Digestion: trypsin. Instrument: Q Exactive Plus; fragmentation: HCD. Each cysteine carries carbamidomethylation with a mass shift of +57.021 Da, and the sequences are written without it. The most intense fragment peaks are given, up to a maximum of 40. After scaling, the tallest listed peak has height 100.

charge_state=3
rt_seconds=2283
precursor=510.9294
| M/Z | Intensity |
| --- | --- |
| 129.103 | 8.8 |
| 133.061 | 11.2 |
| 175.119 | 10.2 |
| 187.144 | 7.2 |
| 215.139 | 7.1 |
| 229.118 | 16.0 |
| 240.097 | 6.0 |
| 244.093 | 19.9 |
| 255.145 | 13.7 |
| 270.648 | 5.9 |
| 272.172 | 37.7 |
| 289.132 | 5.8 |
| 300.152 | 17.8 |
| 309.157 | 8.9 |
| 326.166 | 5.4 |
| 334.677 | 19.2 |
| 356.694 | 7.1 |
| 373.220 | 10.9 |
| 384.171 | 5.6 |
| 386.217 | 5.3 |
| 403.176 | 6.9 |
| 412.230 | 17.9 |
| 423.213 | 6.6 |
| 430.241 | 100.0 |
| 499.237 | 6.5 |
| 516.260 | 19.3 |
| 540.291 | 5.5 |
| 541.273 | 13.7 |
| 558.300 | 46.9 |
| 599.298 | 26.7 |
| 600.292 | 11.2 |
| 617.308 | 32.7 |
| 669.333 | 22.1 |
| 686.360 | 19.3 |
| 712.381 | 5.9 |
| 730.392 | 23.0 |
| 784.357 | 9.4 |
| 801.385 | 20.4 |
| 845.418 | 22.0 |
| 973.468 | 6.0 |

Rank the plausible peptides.
KCNLTLDQQGTPR
Confidence: 99%
Other candidates: none in contention

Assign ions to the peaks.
[(430.241, "y4"), (558.300, "y5"), (272.172, "y2"), (617.308, "b5"), (599.298, "b5-H2O"), (730.392, "b6"), (669.333, "y6-NH3"), (845.418, "b7"), (801.385, "y7"), (244.093, "internal DQ"), (516.260, "b4"), (686.360, "y6"), (334.677, "y6-H2O^2"), (412.230, "y4-H2O"), (300.152, "b5-H2O^2"), (229.118, "internal LD"), (541.273, "y5-NH3"), (255.145, "y2-NH3"), (373.220, "y3"), (175.119, "y1"), (784.357, "y7-NH3"), (309.157, "b5^2"), (187.144, "internal LT-CO"), (356.694, "b6-H2O^2"), (215.139, "internal LT"), (403.176, "b3"), (423.213, "b7^2"), (499.237, "b4-NH3"), (712.381, "b6-H2O"), (270.648, "y5-H2O^2"), (289.132, "b2"), (540.291, "y5-H2O")]

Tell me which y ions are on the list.
y1, y2, y3, y4, y5, y6 and y7.

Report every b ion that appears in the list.
b2, b3, b4, b5, b6 and b7.

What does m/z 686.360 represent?
Ion: y6. m/z: 686.360. Corresponds to the last 6 residues (QQGTPR), charge 1+.

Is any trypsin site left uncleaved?
missed=1; after K1.